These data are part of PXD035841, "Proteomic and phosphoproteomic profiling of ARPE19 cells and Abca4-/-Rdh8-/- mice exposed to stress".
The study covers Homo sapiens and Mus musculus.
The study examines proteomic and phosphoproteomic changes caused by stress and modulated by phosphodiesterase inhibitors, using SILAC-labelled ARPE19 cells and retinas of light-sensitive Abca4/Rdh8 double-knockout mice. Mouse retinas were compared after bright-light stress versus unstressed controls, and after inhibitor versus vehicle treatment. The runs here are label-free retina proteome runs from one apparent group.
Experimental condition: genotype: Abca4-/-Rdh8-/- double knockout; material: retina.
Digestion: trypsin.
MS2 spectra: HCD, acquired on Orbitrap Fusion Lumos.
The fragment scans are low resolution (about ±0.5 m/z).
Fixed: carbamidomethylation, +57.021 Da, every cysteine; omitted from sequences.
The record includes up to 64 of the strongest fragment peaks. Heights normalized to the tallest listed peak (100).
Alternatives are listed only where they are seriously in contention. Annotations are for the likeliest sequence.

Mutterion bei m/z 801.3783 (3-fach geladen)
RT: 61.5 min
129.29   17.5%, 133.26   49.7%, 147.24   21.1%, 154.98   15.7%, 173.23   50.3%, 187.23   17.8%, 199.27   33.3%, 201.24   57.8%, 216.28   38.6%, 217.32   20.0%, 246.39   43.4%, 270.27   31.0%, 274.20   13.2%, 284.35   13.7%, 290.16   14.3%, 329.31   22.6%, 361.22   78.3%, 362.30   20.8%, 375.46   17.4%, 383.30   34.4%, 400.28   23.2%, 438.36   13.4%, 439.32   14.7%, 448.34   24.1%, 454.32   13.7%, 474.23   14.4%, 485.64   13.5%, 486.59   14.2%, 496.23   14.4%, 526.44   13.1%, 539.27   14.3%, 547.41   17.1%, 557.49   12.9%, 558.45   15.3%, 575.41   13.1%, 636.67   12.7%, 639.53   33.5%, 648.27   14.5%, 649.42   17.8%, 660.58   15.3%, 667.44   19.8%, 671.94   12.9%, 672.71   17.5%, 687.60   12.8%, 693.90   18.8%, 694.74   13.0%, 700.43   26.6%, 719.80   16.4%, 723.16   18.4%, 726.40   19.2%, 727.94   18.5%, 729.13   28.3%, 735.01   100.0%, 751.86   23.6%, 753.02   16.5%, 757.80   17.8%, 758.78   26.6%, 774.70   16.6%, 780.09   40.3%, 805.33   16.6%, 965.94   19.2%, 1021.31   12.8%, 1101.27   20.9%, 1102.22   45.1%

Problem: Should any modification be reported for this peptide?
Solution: No modification to report.

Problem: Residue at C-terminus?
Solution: Lysine (K).

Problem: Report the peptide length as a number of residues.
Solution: 22 residues.

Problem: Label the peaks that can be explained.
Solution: y_1 = 147.24, y_4 = 448.34, y_8^2 = 438.36, y_12^2 = 671.94, y_13^2 = 700.43, y_14^2 = 757.80, y_20^3 = 735.01, b_2 = 201.24, b_3 = 361.22, b_4 = 474.23, b_5 = 575.41, a_2 = 173.23, b_3+i = 362.30

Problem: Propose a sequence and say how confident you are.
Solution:
1. AECLTSLLDGHNDTPAQMSTLK, 0.99